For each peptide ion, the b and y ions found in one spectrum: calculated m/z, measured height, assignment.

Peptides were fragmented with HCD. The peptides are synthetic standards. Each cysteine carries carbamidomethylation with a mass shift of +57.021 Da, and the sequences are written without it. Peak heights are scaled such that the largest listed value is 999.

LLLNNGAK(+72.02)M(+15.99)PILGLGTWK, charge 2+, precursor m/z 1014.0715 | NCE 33
147.113	187	y1
227.175	658	b2
333.192	253	y2
340.259	68	b3
434.240	81	y3
491.261	274	y4
604.345	159	y5
661.367	473	y6
774.451	356	y7
957.529	42	y17 2+
984.588	999	y9
1131.623	137	y10
1459.798	74	y13

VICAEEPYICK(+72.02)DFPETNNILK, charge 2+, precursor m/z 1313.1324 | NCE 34
147.113	64	y1
213.160	253	b2
260.197	91	y2
702.414	239	y6
928.510	999	y8
1075.578	522	y9
1190.605	243	y10
1390.721	165	y11

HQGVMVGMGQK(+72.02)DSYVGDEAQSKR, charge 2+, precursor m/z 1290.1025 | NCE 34
175.119	465	y1
266.125	999	b2
422.215	614	b4
652.324	460	b6
718.384	959	y6
890.433	524	y8
897.407	368	b9
1239.596	851	y11